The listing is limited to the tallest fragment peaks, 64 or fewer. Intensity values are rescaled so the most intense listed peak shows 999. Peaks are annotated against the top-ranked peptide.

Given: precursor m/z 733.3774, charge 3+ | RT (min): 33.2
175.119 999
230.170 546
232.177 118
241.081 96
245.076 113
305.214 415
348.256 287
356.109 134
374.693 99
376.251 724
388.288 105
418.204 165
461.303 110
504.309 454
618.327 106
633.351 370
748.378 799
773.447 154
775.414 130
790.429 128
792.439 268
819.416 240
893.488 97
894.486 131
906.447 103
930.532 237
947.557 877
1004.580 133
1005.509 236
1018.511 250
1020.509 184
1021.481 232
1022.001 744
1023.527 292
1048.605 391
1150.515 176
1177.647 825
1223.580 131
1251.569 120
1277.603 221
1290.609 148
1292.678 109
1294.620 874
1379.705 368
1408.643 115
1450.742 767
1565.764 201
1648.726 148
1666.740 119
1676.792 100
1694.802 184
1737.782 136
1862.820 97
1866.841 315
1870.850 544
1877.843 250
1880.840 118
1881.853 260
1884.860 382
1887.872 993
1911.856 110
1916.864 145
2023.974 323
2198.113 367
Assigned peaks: y1 at 175.119, y5 at 947.557, y7 at 1177.647, b4 at 748.378, y10 at 1450.742, b1 at 376.251, b2 at 504.309, cleaved tag at 305.214, y6 at 1048.605, b3 at 633.351, y9 at 1379.705, p at 2198.113, a1 at 348.256, b5 at 819.416, y5-NH3 at 930.532, b7 at 1021.481, y11 at 1565.764, y12 at 1694.802, b8 at 1150.515, y3 at 418.204, PK[TMTpro]QD internal at 773.447, b9 at 1251.569, ED internal at 245.076, y8 at 1292.678, b6 at 906.447, y12-H2O at 1676.792
Proposed peptides:
- [TMTpro]-AQEDASDETPK[TMTpro]QDR (99%)
Molecular formula: C78[13C]14H150N22[15N]4O35; Error: -0.2 ppm; Intensity explained: 51%; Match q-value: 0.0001; Protein's organism: Mus musculus; Precursor neutral mass: 2197.110 Da; Stretches of unproven order: P10-K11, Q12-D13

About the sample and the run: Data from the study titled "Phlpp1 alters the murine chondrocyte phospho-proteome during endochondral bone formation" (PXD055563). Sampled organism(s): Mus musculus. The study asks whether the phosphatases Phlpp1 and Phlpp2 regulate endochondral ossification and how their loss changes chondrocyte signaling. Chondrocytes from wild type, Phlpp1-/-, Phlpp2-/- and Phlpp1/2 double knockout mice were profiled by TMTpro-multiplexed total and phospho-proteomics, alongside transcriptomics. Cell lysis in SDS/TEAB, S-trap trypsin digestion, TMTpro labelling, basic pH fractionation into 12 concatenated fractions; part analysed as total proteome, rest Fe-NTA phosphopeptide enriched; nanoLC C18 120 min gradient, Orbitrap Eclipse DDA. Experimental condition: material: chondrocytes; extract: total protein (unenriched); fraction: 10. Enzymatic digestion was performed using trypsin.